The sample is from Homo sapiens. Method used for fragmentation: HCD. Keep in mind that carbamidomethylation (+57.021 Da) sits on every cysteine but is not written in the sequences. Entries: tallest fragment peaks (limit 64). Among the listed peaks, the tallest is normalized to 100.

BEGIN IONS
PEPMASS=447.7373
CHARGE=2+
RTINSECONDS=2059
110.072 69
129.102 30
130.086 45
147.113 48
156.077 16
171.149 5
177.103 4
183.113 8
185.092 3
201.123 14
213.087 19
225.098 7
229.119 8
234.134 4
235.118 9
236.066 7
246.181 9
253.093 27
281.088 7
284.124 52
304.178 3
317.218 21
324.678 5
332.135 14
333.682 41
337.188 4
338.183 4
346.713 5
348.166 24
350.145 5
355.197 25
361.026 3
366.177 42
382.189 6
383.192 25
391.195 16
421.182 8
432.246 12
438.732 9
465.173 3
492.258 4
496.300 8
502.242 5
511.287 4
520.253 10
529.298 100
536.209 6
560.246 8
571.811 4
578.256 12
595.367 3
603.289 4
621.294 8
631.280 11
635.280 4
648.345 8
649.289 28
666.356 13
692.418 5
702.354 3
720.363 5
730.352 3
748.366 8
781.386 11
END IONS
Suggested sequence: LDHPDAVK (0.99)
Elemental formula: C39H63N11O13; Precursor error: -0.7 ppm; Intensity explained: 82%; From protein: Geranylgeranyl pyrophosphate synthase (GGPS1, O95749); Position in protein: 106-113; Organism: Homo sapiens; Residues the ladder does not order: none
Marked peaks:
y1	147.113
y2	246.181
y3	317.218
y4	432.246
y5	529.298
y6	666.356
y6++	333.682
y7	781.386
y7++	391.195
b2	229.119
b3	366.177
b5	578.256
b6	649.289
b7	748.366
y1-H2O	129.102
y1-NH3	130.086
y5-H2O	511.287
y6-H2O	648.345
y6-H2O++	324.678
y7-H2O++	382.189
b3-H2O	348.166
b5-H2O	560.246
b6-H2O	631.280
b7-H2O	730.352
a2	201.123
a3	338.183
a7	720.363
parent-H2O++	438.732
int(PD-CO)	185.092
int(PD)	213.087
int(DH-CO)	225.098
int(HP)	235.118
int(DH)	253.093
int(PDA)	284.124
int(DHP)	350.145
int(PDAV)	383.192
int(HPDA)	421.182
int(DHPD)	465.173
immonium H	110.072